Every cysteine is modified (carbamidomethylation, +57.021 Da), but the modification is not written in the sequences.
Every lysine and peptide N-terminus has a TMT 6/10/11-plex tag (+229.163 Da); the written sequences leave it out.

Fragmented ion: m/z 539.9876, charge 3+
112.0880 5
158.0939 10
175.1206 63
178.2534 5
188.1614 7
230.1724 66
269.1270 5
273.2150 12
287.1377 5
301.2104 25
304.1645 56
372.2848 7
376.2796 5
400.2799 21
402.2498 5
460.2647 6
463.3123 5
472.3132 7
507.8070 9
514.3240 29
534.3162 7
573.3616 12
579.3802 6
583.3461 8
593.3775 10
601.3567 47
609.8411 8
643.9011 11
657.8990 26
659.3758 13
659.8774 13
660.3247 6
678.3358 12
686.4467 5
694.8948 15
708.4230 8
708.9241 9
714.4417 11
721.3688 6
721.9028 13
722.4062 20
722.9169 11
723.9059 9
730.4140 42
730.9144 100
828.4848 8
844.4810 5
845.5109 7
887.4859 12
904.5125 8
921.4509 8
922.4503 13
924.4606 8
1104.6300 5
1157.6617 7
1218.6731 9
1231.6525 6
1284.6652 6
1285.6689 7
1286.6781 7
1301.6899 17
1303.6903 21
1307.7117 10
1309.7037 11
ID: AVNSINKEER (0.99)
Modifications: only the fixed ones | Formula: C63[13C]8H122N18[15N]2O22 | Precursor mass error: +9.8 ppm | Organism: Desulfitobacterium hafniense | Stretches of unproven order: none
Fragment matches: [(112.0880, "Imm-R-NH3"), (158.0939, "y1-NH3"), (175.1206, "y1"), (230.1724, "intact tag"), (273.2150, "a1"), (287.1377, "y2-NH3"), (301.2104, "b1"), (304.1645, "y2"), (372.2848, "a2"), (400.2799, "b2"), (472.3132, "NK internal"), (514.3240, "b3"), (534.3162, "prec-NH3+++"), (573.3616, "a4"), (583.3461, "b4-H2O"), (593.3775, "b7++"), (601.3567, "b4"), (609.8411, "y8++"), (657.8990, "b8++"), (659.3758, "y9++"), (659.8774, "y9++ isotope"), (686.4467, "a5"), (714.4417, "b5"), (828.4848, "b6"), (887.4859, "y5-NH3"), (904.5125, "y5"), (1104.6300, "y7"), (1218.6731, "y8")]

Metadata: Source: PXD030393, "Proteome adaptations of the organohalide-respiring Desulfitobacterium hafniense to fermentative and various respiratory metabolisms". Derived from Desulfitobacterium hafniense DCB-2. Sample conditions: strain: DCB-2; material: cells; extract: OFF-Gel peptide fraction; fraction: 07. The enzyme used for digestion was trypsin. The mass spectrometer used was Orbitrap Fusion Lumos, with HCD as the fragmentation method.